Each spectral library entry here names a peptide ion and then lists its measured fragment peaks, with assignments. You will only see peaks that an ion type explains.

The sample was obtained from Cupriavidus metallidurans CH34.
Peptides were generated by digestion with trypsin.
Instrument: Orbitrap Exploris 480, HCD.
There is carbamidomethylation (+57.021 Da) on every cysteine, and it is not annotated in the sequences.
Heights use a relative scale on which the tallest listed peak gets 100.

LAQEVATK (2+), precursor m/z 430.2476
• 101.0710	38 immonium Q
• 129.1026	22 y1-H2O
• 130.0862	15 y1-NH3
• 147.1123	26 y1
• 157.1333	100 a2
• 185.1278	35 b2
• 200.1034	15 int(AQ)
• 230.1500	9 y2-H2O
• 248.1609	33 y2
• 258.1082	18 int(QE)
• 301.1883	9 y3-H2O
• 319.1978	53 y3
• 329.1441	14 int(AQE)
• 329.1846	14 y6-H2O 2+
• 339.1667	7 int(QEV-H2O)
• 357.1776	15 int(QEV)
• 418.2673	34 y4
• 547.3078	26 y5
• 657.3582	16 y6-H2O
• 658.3448	47 y6-NH3
• 675.3738	38 y6
• 729.3847	7 y7-NH3
• 746.4033	60 y7
Est. probability: 99%

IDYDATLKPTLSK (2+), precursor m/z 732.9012
• 199.1074	7 int(PT)
• 201.1231	33 a2
• 216.1339	9 y2-H2O
• 229.1179	55 b2
• 234.1446	39 y2
• 242.1857	10 int(LK)
• 251.1022	33 int(DY-CO)
• 270.1083	8 int(DAT-H2O)
• 279.0971	32 int(DY)
• 288.1186	10 int(DAT)
• 294.1805	9 int(PTL-H2O)
• 312.1920	8 int(PTL)
• 347.2280	11 y3
• 350.1343	9 int(YDA)
• 394.1238	27 int(DYD)
• 399.2234	8 int(PTLS)
• 440.2891	8 int(TLKP)
• 465.1609	11 int(DYDA)
• 479.8002	11 y9 2+
• 507.2068	12 b4
• 527.3179	19 y5-H2O
• 537.3135	11 y10 2+
• 545.3286	100 y5
• 618.8445	20 y11 2+
• 655.4150	8 y6-H2O
• 661.2811	15 b6-H2O
• 673.4238	38 y6
• 676.3586	14 y12 2+
• 679.2928	6 b6
• 786.5084	26 y7
• 887.5557	37 y8
• 958.5925	32 y9
• 1073.6180	32 y10
• 1236.6833	16 y11
• 1351.7086	14 y12
Est. probability: 99%